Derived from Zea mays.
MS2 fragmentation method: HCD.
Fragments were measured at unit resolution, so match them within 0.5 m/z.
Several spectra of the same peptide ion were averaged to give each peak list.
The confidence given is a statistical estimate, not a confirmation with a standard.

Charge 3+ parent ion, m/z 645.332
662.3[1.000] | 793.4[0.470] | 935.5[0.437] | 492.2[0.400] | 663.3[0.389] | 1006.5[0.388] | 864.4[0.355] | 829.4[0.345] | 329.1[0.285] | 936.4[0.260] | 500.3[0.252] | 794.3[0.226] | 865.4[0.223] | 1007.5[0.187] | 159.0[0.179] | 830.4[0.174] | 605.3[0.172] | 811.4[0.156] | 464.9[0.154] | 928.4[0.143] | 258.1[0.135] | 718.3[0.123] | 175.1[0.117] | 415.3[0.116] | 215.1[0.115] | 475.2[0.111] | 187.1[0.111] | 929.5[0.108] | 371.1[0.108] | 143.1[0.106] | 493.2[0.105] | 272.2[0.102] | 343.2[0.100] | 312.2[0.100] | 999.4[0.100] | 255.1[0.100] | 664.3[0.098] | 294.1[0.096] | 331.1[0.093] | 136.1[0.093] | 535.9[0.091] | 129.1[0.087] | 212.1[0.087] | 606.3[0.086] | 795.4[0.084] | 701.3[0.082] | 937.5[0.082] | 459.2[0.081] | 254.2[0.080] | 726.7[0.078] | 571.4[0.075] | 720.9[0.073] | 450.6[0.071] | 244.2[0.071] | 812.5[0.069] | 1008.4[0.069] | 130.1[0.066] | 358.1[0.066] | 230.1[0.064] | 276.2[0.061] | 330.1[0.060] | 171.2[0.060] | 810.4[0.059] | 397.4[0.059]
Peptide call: LTGVTGGDQVAAAMGIYGPR (0.99)
Modifications: none
Monoisotopic mass: 1932.9727 Da
Stretches of unproven order: L1-T2, G3-V4, T5-D8
Fragment matches: 136.1 -> imm(Y) | 175.1 -> y1 | 187.1 -> a2 | 215.1 -> b2 | 244.2 -> a3 | 255.1 -> y2-NH3 or b3-NH3 | 272.2 -> y2 | 329.1 -> y3 | 343.2 -> a4 | 371.1 -> b4 | 397.4 -> y7^2 | 464.9 -> b10^2 | 475.2 -> y4-NH3 | 492.2 -> y4 | 493.2 -> y4 isotope | 500.3 -> b11^2 | 535.9 -> b12^2 | 571.4 -> b13^2 | 605.3 -> y5 | 606.3 -> y5 isotope | 662.3 -> y6 | 663.3 -> y6 isotope | 701.3 -> b8 | 793.4 -> y7 | 794.3 -> y7 isotope | 811.4 -> b9-H2O | 812.5 -> b9-H2O isotope | 829.4 -> b9 | 830.4 -> b9 isotope | 864.4 -> y8 | 865.4 -> y8 isotope | 928.4 -> b10 | 929.5 -> b10 isotope | 935.5 -> y9 | 936.4 -> y9 isotope | 999.4 -> b11 | 1006.5 -> y10 | 1007.5 -> y10 isotope